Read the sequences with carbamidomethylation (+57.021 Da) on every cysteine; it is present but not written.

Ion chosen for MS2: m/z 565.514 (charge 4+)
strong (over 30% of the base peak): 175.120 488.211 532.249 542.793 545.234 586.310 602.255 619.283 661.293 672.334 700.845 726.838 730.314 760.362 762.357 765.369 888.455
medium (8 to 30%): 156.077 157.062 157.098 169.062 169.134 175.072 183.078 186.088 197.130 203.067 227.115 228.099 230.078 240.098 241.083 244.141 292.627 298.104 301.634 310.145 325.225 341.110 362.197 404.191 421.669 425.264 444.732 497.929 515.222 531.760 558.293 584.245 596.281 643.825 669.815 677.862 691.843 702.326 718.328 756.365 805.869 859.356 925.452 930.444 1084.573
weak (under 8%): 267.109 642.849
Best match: SREDGGQEGGDSPVKVEQGGDR (0.99)
Modifications: none | Formula: C88H143N31O39 | Theoretical neutral mass: 2258.0159 Da | Bonds covered: 16 of 21 | From protein: Hyaluronan/mRNA-binding protein domain-containing protein (NEMVEDRAFT_v1g240667, A7RTY8) | Location: 118-139 | Protein's organism: Nematostella vectensis | Measured neutral mass: 2258.027 Da
Fragment matches:
169.134: int PV-CO
175.072: int DS-CO
175.120: y1
186.088: int GQ
197.130: int PV
203.067: int DS
227.115: b2-NH3
230.078: int DGG
244.141: b2
292.627: b6-H2O(2+)
301.634: b6(2+)
325.225: int PVK
362.197: y10(3+)
404.191: y4
421.669: b8-NH3(2+)
444.732: y8(2+)
488.211: b4
515.222: y5-NH3
532.249: y5
542.793: y10(2+)
545.234: b5
584.245: b6-H2O
586.310: y11(2+)
602.255: b6
619.283: b18(3+)
643.825: y12(2+)
661.293: y6
672.334: y13(2+)
691.843: y14-H2O(2+)
700.845: y14(2+)
730.314: b7
756.365: y15-H2O(2+)
760.362: y7
765.369: y15(2+)
859.356: b8
888.455: y8
1084.573: y10

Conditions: The sample was prepared from Nematostella vectensis. Sample details: material: whole polyps (3 females pooled); strain: North Carolina population; treatment: control (20 °C, normal conditions). The peptides come from proteins digested with trypsin. Instrument = Q Exactive; fragmentation = HCD.